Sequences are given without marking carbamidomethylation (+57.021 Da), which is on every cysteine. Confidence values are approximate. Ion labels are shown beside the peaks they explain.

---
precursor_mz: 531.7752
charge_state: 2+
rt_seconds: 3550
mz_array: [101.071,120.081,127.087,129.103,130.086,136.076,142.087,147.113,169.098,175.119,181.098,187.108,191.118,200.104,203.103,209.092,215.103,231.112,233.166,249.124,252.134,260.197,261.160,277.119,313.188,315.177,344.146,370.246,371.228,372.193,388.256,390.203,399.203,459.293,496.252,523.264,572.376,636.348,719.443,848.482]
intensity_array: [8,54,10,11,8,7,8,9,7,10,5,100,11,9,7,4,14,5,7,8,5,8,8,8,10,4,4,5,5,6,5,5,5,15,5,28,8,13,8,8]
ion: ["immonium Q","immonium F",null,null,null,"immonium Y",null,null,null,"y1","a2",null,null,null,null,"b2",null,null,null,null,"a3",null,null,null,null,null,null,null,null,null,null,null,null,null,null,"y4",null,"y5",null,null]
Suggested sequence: (-17.03)-QPAFLGYQR
Estimated probability: 95%
Other possibilities: none in contention
Calculated mass: 1061.5294 Da; Precursor error: +6.0 ppm; Explained intensity: 29%; Cleavages seen: 4 of 8; Precursor neutral mass: 1061.536 Da

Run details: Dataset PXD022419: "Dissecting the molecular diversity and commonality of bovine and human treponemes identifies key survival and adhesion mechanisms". Sample conditions: material: cell pellet. The protein sample was treated with trypsin for digestion. Acquisition instrument: Q Exactive.